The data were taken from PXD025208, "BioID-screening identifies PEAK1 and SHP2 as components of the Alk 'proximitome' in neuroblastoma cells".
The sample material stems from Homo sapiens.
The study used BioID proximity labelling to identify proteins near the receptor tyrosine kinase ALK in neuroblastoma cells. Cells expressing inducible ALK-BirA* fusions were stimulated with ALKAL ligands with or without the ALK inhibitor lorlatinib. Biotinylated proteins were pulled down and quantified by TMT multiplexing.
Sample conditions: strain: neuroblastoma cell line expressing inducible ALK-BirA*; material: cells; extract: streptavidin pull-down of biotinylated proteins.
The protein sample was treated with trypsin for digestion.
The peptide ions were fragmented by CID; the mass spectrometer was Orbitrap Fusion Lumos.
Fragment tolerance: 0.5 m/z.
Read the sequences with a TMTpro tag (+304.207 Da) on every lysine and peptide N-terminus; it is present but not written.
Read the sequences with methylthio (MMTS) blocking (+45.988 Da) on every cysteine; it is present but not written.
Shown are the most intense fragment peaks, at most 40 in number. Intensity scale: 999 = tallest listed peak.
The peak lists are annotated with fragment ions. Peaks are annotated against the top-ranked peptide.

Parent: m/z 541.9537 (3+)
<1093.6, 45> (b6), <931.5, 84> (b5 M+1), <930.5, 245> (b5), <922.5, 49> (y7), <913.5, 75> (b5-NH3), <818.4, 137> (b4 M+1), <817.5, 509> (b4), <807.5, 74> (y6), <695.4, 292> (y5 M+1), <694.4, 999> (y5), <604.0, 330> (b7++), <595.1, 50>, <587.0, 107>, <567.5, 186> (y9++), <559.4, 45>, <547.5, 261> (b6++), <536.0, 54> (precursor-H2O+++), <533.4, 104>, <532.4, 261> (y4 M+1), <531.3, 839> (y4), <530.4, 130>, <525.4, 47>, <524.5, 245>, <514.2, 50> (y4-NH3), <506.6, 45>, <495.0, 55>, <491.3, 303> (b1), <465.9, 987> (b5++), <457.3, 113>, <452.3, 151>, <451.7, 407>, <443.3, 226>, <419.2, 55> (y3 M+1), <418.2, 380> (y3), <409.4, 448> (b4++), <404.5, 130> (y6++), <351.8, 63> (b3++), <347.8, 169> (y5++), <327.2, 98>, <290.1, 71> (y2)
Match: WPNDLYLQDR (confident)
Modified residues: only the fixed ones; Elemental formula: C68[13C]7H111N17[15N]2O21; Precursor error: +0.9 ppm; Intensity explained: 80%; Protein match: Bifunctional ligase/repressor BirA (birA, P06709); Species: Escherichia coli; Precursor neutral mass: 1622.839 Da; Stretches of unproven order: P2-N3, D9-R10